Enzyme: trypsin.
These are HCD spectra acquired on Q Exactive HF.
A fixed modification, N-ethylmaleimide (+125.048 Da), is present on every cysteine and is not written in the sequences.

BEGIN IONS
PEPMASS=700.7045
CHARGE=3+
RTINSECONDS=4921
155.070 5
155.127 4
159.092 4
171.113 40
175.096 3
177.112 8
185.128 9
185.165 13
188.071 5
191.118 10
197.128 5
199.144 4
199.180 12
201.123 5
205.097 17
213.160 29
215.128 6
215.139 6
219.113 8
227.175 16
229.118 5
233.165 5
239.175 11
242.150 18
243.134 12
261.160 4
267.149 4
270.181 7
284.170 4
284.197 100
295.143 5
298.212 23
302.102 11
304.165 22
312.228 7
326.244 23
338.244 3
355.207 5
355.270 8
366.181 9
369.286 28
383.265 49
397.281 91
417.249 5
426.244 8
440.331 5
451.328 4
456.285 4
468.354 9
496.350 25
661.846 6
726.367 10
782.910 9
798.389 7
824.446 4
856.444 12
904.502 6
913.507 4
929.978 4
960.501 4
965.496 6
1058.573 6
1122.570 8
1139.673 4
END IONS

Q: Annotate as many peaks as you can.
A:
155.127,y1
171.113,b2
242.150,b3
261.160,y5-18(2+)
284.170,y2
355.207,y3
426.244,y4
661.846,y12(2+)
726.367,y13(2+)
782.910,y14(2+)
824.446,y15-64(2+)
856.444,y15(2+)
904.502,y8
929.978,y16(2+)
965.496,y17(2+)
1058.573,y10-64
1122.570,y10

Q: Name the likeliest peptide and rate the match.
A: AVAFFLESIAM[Oxidation]HDIIAAEK[Label:13C(6)15N(2)]
Probability correct: 0.99

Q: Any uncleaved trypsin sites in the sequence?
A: Zero missed sites.